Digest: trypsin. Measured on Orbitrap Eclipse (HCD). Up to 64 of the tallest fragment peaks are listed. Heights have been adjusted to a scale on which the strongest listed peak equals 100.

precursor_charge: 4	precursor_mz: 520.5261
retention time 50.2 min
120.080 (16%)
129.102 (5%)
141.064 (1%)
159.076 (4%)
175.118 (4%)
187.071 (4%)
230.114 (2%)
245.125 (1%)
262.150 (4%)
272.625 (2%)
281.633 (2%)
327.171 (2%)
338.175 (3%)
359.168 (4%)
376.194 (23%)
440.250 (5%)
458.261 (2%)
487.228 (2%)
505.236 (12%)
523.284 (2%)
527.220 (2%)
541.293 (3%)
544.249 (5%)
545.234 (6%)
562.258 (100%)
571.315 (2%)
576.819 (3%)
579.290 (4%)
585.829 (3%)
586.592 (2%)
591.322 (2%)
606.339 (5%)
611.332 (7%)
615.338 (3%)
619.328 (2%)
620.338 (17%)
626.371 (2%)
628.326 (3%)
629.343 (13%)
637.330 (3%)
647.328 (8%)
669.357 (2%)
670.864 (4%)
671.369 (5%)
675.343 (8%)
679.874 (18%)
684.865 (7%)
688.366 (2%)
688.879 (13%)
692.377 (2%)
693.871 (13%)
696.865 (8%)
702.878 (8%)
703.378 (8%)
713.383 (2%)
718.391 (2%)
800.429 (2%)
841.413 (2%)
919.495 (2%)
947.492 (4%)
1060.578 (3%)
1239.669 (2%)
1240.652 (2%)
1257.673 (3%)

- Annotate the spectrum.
  175.118 is y1 +R, 262.150 is y2 +S, 376.194 is y3 +N, 505.236 is y4 +E, 562.258 is y5 +G, 281.633 is y5++, 675.343 is y6 +I, 338.175 is y6++, 647.328 is y11++, 696.865 is y12++ +V, 458.261 is b4, 585.829 is b10++, 1257.673 is b11 +S, 629.343 is b11++, 702.878 is b12++ +F, 245.125 is y2-NH3, 359.168 is y3-NH3, 487.228 is y4-H2O, 544.249 is y5-H2O, 545.234 is y5-NH3, 272.625 is y5-H2O++, 440.250 is b4-H2O, 541.293 is b5-H2O, 669.357 is b6-H2O, 576.819 is b10-H2O++, 1239.669 is b11-H2O, 1240.652 is b11-NH3, 620.338 is b11-H2O++, 693.871 is b12-H2O++, 159.076 is internal-GE-CO, 187.071 is internal-GE, 230.114 is internal-TQ, 120.080 is imm F, 703.378 is b12++ M+1

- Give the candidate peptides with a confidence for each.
  ESKLTQVLRDSFIGENSR
Assignment confidence: 99%

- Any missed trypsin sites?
  Missed cleavage count: 2; located after K3 and R9.

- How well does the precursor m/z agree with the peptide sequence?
  The calculated m/z is 520.5262, so the error is -0.2 ppm.

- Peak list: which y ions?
  y1, y2, y3, y4, y5, y6, y11 and y12.

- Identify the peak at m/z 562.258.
  m/z 562.258 is assigned as y5, that is, the last 5 residues (GENSR), charge 1+.